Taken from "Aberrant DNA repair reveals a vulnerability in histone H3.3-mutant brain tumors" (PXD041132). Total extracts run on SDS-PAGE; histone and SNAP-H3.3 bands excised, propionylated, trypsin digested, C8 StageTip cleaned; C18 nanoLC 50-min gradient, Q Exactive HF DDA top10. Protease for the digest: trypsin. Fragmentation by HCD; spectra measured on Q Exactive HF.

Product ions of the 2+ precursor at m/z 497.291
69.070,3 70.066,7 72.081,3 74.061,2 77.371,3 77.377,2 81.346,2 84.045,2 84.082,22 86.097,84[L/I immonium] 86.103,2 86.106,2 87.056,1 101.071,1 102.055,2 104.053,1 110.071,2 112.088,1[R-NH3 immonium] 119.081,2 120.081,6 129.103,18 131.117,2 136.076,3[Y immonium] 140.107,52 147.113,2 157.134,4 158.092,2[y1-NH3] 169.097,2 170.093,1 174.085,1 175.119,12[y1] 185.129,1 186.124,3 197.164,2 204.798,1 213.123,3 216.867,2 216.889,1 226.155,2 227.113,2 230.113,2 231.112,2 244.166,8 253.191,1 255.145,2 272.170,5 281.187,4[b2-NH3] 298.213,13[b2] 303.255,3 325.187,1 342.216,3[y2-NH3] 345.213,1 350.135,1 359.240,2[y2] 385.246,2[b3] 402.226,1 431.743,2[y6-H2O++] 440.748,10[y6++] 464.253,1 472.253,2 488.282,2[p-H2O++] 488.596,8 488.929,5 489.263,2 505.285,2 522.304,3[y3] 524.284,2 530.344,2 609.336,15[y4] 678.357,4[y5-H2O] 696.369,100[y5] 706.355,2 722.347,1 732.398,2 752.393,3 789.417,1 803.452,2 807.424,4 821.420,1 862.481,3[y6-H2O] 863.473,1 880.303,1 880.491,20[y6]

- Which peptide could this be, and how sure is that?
  IK[Propionyl]SSYK[Propionyl]R (prob. 90%)

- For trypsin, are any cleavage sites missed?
  The peptide contains none.

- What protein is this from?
  Non-selective voltage-gated ion channel VDAC2 (VDAC2, P45880), residues 125 to 131.

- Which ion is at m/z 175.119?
  mz=175.119; ion=y1; description=the last residue (R), charge 1+